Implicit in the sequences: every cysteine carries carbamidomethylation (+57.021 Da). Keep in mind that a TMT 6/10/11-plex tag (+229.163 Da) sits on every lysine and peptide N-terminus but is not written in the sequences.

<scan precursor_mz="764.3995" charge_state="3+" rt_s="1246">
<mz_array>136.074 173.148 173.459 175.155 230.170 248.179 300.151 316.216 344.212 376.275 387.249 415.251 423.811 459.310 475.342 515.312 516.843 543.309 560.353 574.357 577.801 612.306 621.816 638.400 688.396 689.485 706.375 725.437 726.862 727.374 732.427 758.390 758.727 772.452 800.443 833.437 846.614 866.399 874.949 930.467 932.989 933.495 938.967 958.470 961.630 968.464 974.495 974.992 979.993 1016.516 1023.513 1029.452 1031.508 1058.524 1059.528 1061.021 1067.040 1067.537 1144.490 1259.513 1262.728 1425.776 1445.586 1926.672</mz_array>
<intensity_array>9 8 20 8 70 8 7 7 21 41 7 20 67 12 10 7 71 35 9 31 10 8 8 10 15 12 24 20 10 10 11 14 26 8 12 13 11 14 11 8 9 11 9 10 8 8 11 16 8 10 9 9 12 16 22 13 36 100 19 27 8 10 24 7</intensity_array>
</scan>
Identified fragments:
136.074 Y immonium
230.170 whole tag
316.216 a1
344.212 b1
376.275 y1
387.249 a2
415.251 b2
423.811 y3++
515.312 a3
516.843 y5++
543.309 b3
574.357 y6++
706.375 b4
758.390 p-H2O+++
758.727 p-NH3+++
846.614 y3
866.399 b5
874.949 y10++
930.467 y11-NH3++
938.967 y11++
958.470 b12++
961.630 y4
974.495 y12++
974.992 y12++ 13C
1029.452 b6
1144.490 b7
1259.513 b8
1262.728 y7
1425.776 y8
1445.586 b10
Proposed peptide: NAQYCYDDADLKK, probability 0.99
Elemental formula: C92[13C]12H162N21[15N]3O31S
Error: -4.6 ppm
Bonds covered: 11 of 12
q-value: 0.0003

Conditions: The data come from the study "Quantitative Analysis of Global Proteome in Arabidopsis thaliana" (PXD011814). Origin (species): Arabidopsis thaliana. The protein sample was treated with trypsin for digestion. Data were collected with HCD fragmentation on Q Exactive.